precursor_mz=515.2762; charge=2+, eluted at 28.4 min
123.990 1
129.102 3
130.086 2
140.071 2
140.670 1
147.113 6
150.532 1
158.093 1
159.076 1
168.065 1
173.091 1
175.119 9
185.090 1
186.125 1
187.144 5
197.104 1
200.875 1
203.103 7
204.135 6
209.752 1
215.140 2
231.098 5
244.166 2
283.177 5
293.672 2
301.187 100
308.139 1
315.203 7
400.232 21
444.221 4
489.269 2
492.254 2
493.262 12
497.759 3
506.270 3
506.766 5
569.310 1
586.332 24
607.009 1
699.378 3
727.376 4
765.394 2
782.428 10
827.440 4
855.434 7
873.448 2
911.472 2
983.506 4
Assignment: TEGRPSVQR
Estimated confidence: 0.90
Modified residues: none
Error: +1.5 ppm
Intensity explained: 38%
Backbone bonds with an ion: 4 of 8
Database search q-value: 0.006
Source protein: Angiomotin (AMOT, Q4VCS5)
Protein positions: 143-151
Protein's organism: Homo sapiens
Order not shown by the fragments: T1-E2, G3-R4, P5-V7
Marked peaks: 158.093 [y1-NH3], 175.119 [y1], 203.103 [a2], 231.098 [b2], 293.672 [y5^2], 400.232 [y7^2], 444.221 [b4], 506.270 [p-H2O^2], 506.766 [p-NH3^2], 569.310 [y5-NH3], 586.332 [y5], 699.378 [a7], 727.376 [b7], 782.428 [y7-NH3], 827.440 [a8], 855.434 [b8], 911.472 [y8-NH3]

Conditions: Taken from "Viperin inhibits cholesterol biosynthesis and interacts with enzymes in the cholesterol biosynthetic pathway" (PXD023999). Sample species: Homo sapiens. Sample conditions: strain: HEK293T; material: cells; genotype: 3x-FLAG-viperin overexpression; treatment: anti-FLAG pull-down; extract: anti-FLAG immunoprecipitation. The protease used was trypsin. Instrument used: Orbitrap Fusion. Fragmentation used: HCD.